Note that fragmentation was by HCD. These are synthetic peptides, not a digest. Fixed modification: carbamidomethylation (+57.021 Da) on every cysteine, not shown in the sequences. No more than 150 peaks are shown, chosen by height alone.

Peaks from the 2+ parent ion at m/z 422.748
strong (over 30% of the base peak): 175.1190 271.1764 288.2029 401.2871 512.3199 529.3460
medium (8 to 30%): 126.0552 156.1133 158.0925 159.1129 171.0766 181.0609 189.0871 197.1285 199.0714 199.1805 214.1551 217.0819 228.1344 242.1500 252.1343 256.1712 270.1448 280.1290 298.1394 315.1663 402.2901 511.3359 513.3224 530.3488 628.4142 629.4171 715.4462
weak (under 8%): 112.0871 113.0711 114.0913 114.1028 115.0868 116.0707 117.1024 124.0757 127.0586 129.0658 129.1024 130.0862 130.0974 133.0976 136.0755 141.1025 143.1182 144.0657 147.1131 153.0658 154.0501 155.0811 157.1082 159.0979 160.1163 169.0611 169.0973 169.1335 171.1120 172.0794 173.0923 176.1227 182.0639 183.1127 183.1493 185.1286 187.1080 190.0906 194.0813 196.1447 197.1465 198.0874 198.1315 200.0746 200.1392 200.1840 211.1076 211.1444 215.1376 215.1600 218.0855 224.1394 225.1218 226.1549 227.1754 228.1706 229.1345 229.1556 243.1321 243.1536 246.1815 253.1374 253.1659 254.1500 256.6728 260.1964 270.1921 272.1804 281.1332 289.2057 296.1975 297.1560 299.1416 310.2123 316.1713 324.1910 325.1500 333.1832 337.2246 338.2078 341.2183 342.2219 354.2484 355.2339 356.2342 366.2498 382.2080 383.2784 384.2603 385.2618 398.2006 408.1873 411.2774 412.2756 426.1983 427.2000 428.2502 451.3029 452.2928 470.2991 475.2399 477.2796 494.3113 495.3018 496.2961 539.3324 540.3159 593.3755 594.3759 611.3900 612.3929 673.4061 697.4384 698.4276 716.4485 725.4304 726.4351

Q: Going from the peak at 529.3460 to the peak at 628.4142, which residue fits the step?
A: The spacing comes out at 99.0682. That corresponds to valine (V), residue mass 99.0684.

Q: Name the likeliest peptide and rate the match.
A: ESVQILR - almost certain, 99%

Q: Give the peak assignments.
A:
| m/z | ion |
|---|---|
| 529.35 | y4 |
| 175.12 | y1 |
| 401.29 | y3 |
| 512.32 | y4-NH3 |
| 288.20 | y2 |
| 271.18 | y2-NH3 |
| 628.41 | y5 |
| 530.35 | y4 M+1 |
| 199.07 | b2-H2O |
| 159.11 | SV-CO internal |
| 228.13 | VQ internal |
| 513.32 | y4-NH3 M+1 |
| 511.34 | y4-H2O |
| 189.09 | a2 |
| 402.29 | y3 M+1 |
| 214.16 | QI-CO internal |
| 158.09 | y1-NH3 |
| 715.45 | y6 |
| 315.17 | SVQ internal |
| 298.14 | b3-H2O |
| 629.42 | y5 M+1 |
| 217.08 | b2 |
| 242.15 | QI internal |
| 199.18 | IL-CO internal |
| 289.21 | y2 M+1 |
| 384.26 | y3-NH3 |
| 227.18 | IL internal |
| 716.45 | y6 M+1 |
| 187.11 | SV internal |
| 176.12 | y1 M+1 |
| 341.22 | VQI internal |
| 272.18 | y2-NH3 M+1 |
| 355.23 | QIL internal |
| 112.09 | immonium R-NH3 |
| 426.20 | b4-H2O |
| 611.39 | y5-NH3 |
| 157.11 | y1-H2O |
| 297.16 | SVQ-H2O internal |
| 200.07 | b2-H2O M+1 |
| 316.17 | SVQ internal M+1 |
| 299.14 | b3-H2O M+1 |
| 697.44 | y6-H2O |
| 428.25 | SVQI internal |
| 169.10 | SV-H2O internal |
| 160.12 | SV-CO internal M+1 |
| 190.09 | a2 M+1 |
| 215.16 | QI-CO internal M+1 |
| 200.18 | IL-CO internal M+1 |
| 270.19 | y2-H2O |
| 385.26 | y3-NH3 M+1 |
| 200.14 | VQ-CO internal |
| 159.10 | y1-NH3 M+1 |
| 243.15 | QI internal M+1 |
| 342.22 | VQI internal M+1 |
| 612.39 | y5-NH3 M+1 |
| 427.20 | b4-H2O M+1 |
| 356.23 | QIL internal M+1 |
| 383.28 | y3-H2O |
| 218.09 | b2 M+1 |

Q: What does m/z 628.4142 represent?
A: You are looking at y5 at m/z 628.4142, which corresponds to the last 5 residues (VQILR), charge 1+.

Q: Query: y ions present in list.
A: y1, y2, y3, y4, y5 and y6.